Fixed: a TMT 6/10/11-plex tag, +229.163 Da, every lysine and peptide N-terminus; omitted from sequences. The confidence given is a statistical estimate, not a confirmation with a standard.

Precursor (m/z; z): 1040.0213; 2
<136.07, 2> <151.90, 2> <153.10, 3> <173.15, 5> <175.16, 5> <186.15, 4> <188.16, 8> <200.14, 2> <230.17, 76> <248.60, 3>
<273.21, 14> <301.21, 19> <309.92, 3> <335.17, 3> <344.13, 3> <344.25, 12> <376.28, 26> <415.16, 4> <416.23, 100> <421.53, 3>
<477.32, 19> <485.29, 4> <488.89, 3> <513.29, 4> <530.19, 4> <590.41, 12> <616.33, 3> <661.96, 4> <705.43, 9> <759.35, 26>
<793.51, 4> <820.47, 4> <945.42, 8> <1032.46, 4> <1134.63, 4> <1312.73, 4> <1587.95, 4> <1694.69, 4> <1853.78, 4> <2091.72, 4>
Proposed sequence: ADPMDADSNIDDITK - 99%
PTMs: only the fixed ones
Formula: C81[13C]8H145N19[15N]2O33S
Precursor error: +1.8 ppm
Explained intensity: 79%
Bonds covered: 11 of 14
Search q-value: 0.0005
From protein: MBD domain-containing protein (KIW84_077030, A0A9D5A341)
Organism: Pisum sativum
Observed mass: 2078.028 Da
Peak identities:
m/z 230.17: tag ion
m/z 273.21: a1
m/z 301.21: b1
m/z 344.13: internal-DPM
m/z 376.28: y1
m/z 415.16: internal-PMDA
m/z 416.23: b2
m/z 477.32: y2
m/z 485.29: a3
m/z 513.29: b3
m/z 530.19: internal-PMDAD
m/z 590.41: y3
m/z 705.43: y4
m/z 759.35: b5
m/z 820.47: y5
m/z 945.42: b7
m/z 1032.46: b8
m/z 1134.63: y8

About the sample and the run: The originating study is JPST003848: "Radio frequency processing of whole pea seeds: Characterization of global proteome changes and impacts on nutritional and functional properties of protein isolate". The sample comes from Lathyrus oleraceus subsp. oleraceus. Experimental condition: material: seed protein isolate. The digesting enzyme was trypsin. Acquisition: HCD on Q Exactive.